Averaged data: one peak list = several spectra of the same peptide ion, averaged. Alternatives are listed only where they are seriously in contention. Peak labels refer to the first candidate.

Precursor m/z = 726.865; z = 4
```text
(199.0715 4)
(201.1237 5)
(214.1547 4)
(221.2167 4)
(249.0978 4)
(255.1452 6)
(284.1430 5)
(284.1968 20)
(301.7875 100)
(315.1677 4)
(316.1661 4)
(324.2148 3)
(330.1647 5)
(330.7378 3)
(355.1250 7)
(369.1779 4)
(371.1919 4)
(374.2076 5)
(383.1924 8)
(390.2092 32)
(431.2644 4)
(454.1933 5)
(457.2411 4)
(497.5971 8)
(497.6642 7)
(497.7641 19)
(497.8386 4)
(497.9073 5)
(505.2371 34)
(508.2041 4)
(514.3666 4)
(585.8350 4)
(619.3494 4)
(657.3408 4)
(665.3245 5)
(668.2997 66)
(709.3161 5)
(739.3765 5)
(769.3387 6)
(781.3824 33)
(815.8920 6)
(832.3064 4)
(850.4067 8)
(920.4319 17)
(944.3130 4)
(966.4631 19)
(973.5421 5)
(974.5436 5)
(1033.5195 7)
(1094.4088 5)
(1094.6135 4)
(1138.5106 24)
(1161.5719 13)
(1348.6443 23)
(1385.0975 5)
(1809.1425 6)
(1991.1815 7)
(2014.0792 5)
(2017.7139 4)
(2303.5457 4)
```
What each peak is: 390.2092 is y3 +TNR; 505.2371 is y4 +D; 668.2997 is y5 +Y; 781.3824 is y6 +I; 966.4631 is y8 +GQ; 1138.5106 is y10 +GD; 1348.6443 is y12 +PL; 815.8920 is y15^2 +PGQ; 284.1968 is b3 +VAL; 431.2644 is b4 +F; 619.3494 is b6 +ST; 920.4319 is b9 +GDE; 1033.5195 is b10 +L; 1161.5719 is b11 +Q; 371.1919 is int ELQ; 383.1924 is int PLGD
Rank 1: VALFSTGDELQLPGQPLGDGQIYDTNR (0.99)
Elemental formula: C127H198N34O44 | Monoisotopic mass: 2903.4301 Da | Share of listed intensity explained: 49% | Protein's organism: Escherichia coli | Residues the ladder does not order: V1-L3, S5-T6, G7-E9, P13-Q15, P16-L17, G18-D19, G20-Q21, T25-R27

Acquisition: Sample: Escherichia coli. Fragmented by HCD.